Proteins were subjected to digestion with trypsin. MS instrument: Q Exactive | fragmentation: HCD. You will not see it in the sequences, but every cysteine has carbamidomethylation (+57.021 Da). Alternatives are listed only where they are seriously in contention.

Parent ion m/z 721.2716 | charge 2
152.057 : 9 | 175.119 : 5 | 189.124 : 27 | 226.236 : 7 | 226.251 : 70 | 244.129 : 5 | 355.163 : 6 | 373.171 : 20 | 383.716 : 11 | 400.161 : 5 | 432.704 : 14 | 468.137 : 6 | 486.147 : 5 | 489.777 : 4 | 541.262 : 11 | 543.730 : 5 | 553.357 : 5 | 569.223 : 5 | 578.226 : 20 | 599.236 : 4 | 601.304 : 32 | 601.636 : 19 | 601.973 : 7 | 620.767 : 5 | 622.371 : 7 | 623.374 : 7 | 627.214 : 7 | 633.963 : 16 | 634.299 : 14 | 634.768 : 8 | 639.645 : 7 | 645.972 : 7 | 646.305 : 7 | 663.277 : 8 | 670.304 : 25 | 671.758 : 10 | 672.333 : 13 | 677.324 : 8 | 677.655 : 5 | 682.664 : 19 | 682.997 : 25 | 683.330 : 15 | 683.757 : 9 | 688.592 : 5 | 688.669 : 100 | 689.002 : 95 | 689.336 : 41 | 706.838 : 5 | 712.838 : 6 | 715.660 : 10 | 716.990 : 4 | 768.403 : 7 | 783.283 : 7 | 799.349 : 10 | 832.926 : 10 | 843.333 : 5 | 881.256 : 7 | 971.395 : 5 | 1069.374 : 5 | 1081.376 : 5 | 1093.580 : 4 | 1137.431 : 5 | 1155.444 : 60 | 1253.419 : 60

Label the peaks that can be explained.
189.124 → y2
244.129 → b2
355.163 → b3-H2O
373.171 → b3
541.262 → b5
578.226 → b11-H3PO4^2
627.214 → b11^2
634.768 → b12-H3PO4^2
670.304 → b6
683.757 → b12^2
799.349 → b7
971.395 → y10-H3PO4
1069.374 → y10
1081.376 → b9
1155.444 → b11-H3PO4
1253.419 → b11

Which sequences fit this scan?
KDEPAEES[Phospho]DGDLG
Assignment confidence: near certain, 99%